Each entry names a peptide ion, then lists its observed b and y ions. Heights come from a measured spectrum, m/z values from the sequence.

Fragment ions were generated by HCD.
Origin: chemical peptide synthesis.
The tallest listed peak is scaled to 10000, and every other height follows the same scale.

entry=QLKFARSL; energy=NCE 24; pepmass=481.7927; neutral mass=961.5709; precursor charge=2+
# m/z;intensité;attribution
132.102;800;y1
219.134;600;y2
242.150;2200;b2
361.221;2500;y6++
370.245;400;b3
372.729;500;b6++
375.235;600;y3
416.245;1801;b7++
417.763;1000;y7++
446.272;3101;y4
517.313;300;b4
593.341;8701;y5
721.436;10000;y6
834.520;400;y7
//

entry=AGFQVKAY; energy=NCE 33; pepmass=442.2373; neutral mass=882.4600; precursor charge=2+
# m/z;intensité;attribution
129.066;2500;b2
182.081;4700;y1
253.118;1600;y2
276.134;6299;b3
304.674;500;y5++
378.208;1200;y6++
381.213;10000;y3
404.193;1300;b4
480.282;7002;y4
503.261;600;b5
608.340;4299;y5
631.356;1500;b6
702.393;800;b7
755.409;600;y6
812.430;1000;y7
//

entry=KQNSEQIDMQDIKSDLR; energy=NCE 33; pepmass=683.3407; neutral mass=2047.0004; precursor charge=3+
# m/z;intensité;attribution
175.119;2000;y1
257.161;400;b2
288.203;10000;y2
309.682;400;y5++
358.172;300;b6++
366.224;500;y6++
371.204;300;b3
403.230;400;y3
423.738;200;y7++
458.236;200;b4
472.228;200;b8++
487.767;200;y8++
490.262;2100;y4
553.287;700;y9++
587.278;800;b5
610.801;300;y10++
618.357;2500;y5
667.343;200;y11++
715.337;1000;b6
731.441;1300;y6
795.893;100;y13++
828.421;500;b7
839.409;200;y14++
846.468;1801;y7
880.910;300;b15++
896.431;300;y15++
943.448;1200;b8
960.460;200;y16++
974.527;700;y8
1074.488;200;b9
1105.567;500;y9
1220.594;800;y10
1317.574;200;b11
1333.678;200;y11
//

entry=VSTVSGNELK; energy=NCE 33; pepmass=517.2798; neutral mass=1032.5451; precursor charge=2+
# m/z;intensité;attribution
147.113;1200;y1
187.108;1899;b2
260.197;1500;y2
288.155;500;b3
373.706;100;y7++
389.239;400;y3
503.282;500;y4
560.304;2200;y5
647.336;10000;y6
746.404;3101;y7
847.452;3601;y8
934.484;3201;y9
//